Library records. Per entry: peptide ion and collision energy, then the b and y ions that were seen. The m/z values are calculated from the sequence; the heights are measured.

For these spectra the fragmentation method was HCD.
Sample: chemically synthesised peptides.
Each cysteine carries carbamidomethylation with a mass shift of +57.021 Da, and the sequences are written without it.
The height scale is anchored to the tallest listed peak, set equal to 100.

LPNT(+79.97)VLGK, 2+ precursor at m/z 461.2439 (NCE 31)
	147.113 : 14 [y1]
	204.134 : 19 [y2]
	211.144 : 6 [b2]
	317.218 : 12 [y3]
	404.702 : 100 [y7^2]
	416.287 : 8 [y4]
	506.201 : 2 [b4]
	597.301 : 31 [y5]
	605.269 : 3 [b5]
	711.344 : 6 [y6]
	808.396 : 23 [y7]

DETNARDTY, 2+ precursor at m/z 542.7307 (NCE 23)
	182.081 : 43 [y1]
	245.077 : 80 [b2]
	283.129 : 13 [y2]
	346.124 : 17 [b3]
	420.696 : 34 [y7^2]
	452.194 : 17 [b8^2]
	460.167 : 4 [b4]
	485.217 : 3 [y8^2]
	531.205 : 8 [b5]
	554.257 : 19 [y4]
	625.294 : 29 [y5]
	687.306 : 7 [b6]
	739.337 : 47 [y6]
	802.333 : 12 [b7]
	840.385 : 100 [y7]
	903.380 : 40 [b8]

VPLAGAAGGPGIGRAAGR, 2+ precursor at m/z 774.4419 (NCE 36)
	175.119 : 11 [y1]
	197.128 : 41 [b2]
	232.140 : 3 [y2]
	303.178 : 5 [y3]
	310.213 : 11 [b3]
	374.215 : 6 [y4]
	381.250 : 16 [b4]
	438.271 : 5 [b5]
	484.773 : 6 [y11^2]
	509.308 : 12 [b6]
	520.291 : 5 [y12^2]
	580.345 : 6 [b7]
	584.321 : 14 [y14^2]
	619.839 : 13 [y15^2]
	676.381 : 14 [y16^2]
	724.908 : 100 [y17^2]
	848.462 : 3 [b11]
	911.517 : 5 [y10]
	968.538 : 12 [y11]
	1039.576 : 11 [y12]
	1167.634 : 13 [y14]
	1238.671 : 5 [y15]

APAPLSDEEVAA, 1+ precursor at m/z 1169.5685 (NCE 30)
	169.097 : 37 [b2]
	240.134 : 23 [b3]
	337.187 : 22 [b4]
	450.271 : 64 [b5]
	537.303 : 20 [b6]
	652.330 : 48 [b7]
	781.373 : 45 [b8]
	910.415 : 100 [b9]
	930.441 : 99 [y9]
	1009.484 : 95 [b10]
	1080.521 : 30 [b11]

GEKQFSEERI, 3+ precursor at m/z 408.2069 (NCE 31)
	132.102 : 15 [y1]
	187.071 : 14 [b2]
	288.203 : 18 [y2]
	315.166 : 9 [b3]
	417.246 : 100 [y3]
	443.225 : 39 [b4]
	518.775 : 9 [y8^2]
	546.288 : 94 [y4]
	590.293 : 8 [b5]
	633.320 : 87 [y5]
	780.389 : 33 [y6]
	908.447 : 16 [y7]

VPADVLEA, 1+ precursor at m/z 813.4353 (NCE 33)
	197.128 : 10 [b2]
	219.098 : 1 [y2]
	268.166 : 5 [b3]
	332.182 : 2 [y3]
	383.193 : 100 [b4]
	482.261 : 37 [b5]
	595.345 : 13 [b6]
	714.367 : 7 [y7]
	724.388 : 7 [b7]

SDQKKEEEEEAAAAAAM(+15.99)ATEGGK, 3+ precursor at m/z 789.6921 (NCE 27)
	203.066 : 10 [b2]
	261.156 : 13 [y3]
	331.125 : 10 [b3]
	390.198 : 10 [y4]
	390.681 : 10 [y8^2]
	426.200 : 7 [y9^2]
	461.719 : 10 [y10^2]
	491.246 : 17 [y5]
	497.237 : 3 [y11^2]
	552.246 : 3 [b9^2]
	562.283 : 20 [y6]
	616.768 : 27 [b10^2]
	652.286 : 67 [b11^2]
	687.805 : 93 [b12^2]
	709.319 : 53 [y7]
	716.357 : 27 [b6]
	723.323 : 100 [b13^2]
	758.842 : 57 [b14^2]
	780.356 : 87 [y8]
	794.360 : 27 [b15^2]
	829.879 : 10 [b16^2]
	851.393 : 87 [y9]
	922.430 : 93 [y10]
	938.915 : 3 [b18^2]
	993.467 : 70 [y11]
	1064.504 : 33 [y12]
	1103.485 : 7 [b9]
	1135.541 : 17 [y13]
	1303.565 : 7 [b11]